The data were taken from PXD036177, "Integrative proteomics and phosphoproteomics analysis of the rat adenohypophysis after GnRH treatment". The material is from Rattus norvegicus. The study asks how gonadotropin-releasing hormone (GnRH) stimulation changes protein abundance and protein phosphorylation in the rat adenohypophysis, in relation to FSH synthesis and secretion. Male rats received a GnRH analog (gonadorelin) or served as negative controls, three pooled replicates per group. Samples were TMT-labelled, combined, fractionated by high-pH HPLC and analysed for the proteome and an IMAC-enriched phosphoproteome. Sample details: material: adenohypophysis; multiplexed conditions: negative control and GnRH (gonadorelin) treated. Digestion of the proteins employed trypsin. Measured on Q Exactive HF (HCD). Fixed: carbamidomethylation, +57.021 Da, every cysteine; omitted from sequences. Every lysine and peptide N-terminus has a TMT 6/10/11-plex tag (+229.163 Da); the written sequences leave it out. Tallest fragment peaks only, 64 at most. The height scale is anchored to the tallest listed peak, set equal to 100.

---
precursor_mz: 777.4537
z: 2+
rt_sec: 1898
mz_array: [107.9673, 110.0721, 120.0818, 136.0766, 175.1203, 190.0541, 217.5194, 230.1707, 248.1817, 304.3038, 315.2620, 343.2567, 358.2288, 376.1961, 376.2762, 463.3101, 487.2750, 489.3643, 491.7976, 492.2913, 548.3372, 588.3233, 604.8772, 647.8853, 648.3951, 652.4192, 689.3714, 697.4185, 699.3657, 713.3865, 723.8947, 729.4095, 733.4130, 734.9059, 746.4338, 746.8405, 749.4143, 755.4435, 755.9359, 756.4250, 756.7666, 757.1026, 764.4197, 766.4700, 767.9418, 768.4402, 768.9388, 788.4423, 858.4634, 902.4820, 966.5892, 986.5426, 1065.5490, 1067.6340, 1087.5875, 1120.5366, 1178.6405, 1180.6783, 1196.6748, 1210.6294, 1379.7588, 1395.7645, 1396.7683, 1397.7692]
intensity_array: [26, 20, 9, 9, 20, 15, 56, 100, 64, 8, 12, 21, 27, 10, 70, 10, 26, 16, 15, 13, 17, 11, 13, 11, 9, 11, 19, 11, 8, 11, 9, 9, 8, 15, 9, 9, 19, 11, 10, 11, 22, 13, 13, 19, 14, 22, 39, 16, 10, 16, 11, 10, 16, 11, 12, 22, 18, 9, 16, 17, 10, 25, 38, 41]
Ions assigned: y_1 = 376.2762 | y_2 = 489.3643 | y_3 = 652.4192 | y_4 = 766.4700 | y_6 = 966.5892 | y_7 = 1067.6340 | y_8 = 1196.6748 | b_1 = 358.2288 | b_2 = 487.2750 | b_3 = 588.3233 | b_4 = 689.3714 | b_5 = 788.4423 | b_6 = 902.4820 | b_7 = 1065.5490 | b_8 = 1178.6405 | precursor-H2O(2+) = 768.4402 | precursor-NH3(2+) = 768.9388 | Y immonium = 136.0766 | intact tag = 230.1707
Proposed sequence: QETTVNYLK
Estimated probability: 0.99
Modifications: only the fixed ones; Theoretical neutral mass: 1552.8867 Da; Intensity explained: 39%; Bonds covered: 8 of 8; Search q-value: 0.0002; Protein match: Tetratricopeptide repeat protein 17 (Ttc17, B5DEL3); Residues: 72-80; Organism: Rattus norvegicus; Order taken from the database: none